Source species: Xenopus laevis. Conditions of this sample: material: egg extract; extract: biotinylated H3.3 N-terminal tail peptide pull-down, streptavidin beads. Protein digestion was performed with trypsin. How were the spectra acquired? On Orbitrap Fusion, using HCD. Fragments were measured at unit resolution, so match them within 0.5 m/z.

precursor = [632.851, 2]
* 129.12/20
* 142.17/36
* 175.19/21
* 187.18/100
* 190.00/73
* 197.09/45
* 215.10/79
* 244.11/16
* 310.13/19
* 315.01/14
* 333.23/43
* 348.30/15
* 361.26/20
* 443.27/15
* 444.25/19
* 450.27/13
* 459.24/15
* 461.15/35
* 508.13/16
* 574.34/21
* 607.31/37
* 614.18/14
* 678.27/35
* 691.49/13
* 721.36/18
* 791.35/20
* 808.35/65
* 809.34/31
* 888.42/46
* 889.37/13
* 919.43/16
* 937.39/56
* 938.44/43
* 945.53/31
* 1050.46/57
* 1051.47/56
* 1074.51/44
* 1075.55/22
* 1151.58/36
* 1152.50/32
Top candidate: ITLESFLQWK
Certainty: secure
Other possibilities: nothing close
Modified residues: none
Formula: C61H93N13O16
Intensity explained: 61%
Cleavages seen: 8 of 9
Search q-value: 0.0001
Precursor neutral mass: 1263.687 Da
Residues the ladder does not order: W9-K10
Explained peaks: 129.12 is y1-H2O | 187.18 is a2 | 197.09 is b2-H2O | 215.10 is b2 | 310.13 is b3-H2O | 333.23 is y2 | 361.26 is y5^2+ | 443.27 is y3-H2O | 444.25 is y3-NH3 | 461.15 is y3 | 574.34 is y4 | 691.49 is b6 | 721.36 is y5 | 791.35 is y6-NH3 | 808.35 is y6 | 809.34 is y6 isotope | 919.43 is y7-H2O | 937.39 is y7 | 938.44 is y7 isotope | 1050.46 is y8 | 1151.58 is y9 | 1152.50 is y9 isotope